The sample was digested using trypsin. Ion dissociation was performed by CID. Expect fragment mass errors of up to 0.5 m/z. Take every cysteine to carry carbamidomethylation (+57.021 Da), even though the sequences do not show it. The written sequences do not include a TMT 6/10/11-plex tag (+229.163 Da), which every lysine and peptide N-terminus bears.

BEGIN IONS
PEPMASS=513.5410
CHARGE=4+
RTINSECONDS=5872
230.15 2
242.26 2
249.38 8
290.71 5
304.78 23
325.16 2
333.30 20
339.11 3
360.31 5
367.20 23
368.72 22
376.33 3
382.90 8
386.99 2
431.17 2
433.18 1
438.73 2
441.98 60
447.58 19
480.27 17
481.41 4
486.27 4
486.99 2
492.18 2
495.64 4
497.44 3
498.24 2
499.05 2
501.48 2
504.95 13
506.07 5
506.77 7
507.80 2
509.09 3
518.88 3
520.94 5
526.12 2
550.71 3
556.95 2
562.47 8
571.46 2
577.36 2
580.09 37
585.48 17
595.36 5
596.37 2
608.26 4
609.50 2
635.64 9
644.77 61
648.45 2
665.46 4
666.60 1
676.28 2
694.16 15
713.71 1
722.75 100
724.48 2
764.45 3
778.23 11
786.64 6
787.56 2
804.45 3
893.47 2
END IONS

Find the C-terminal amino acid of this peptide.
R = arginine.

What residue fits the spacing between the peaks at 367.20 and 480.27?
Between the peaks lies a gap of 113.07, matching leucine or isoleucine (L/I), for which the residue mass is 113.08.

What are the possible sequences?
{"HLQGVEFEMRPPLLR": 0.99}

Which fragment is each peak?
{"304.78": "b(3)++", "333.30": "b(4)++", "339.11": "a(1)", "367.20": "b(1)", "441.98": "y(7)++", "447.58": "b(6)++", "480.27": "b(2)", "481.41": "b(2) isotope", "520.94": "b(7)++", "562.47": "y(14)+++", "580.09": "y(9)++", "585.48": "b(8)++", "595.36": "y(5)", "596.37": "y(5) isotope", "608.26": "b(3)", "635.64": "y(10)-H2O++ or y(10)-NH3++", "644.77": "y(10)++", "665.46": "b(4)", "666.60": "b(4) isotope", "694.16": "y(11)++", "722.75": "y(12)++", "764.45": "b(5)", "786.64": "y(13)++", "893.47": "b(6)"}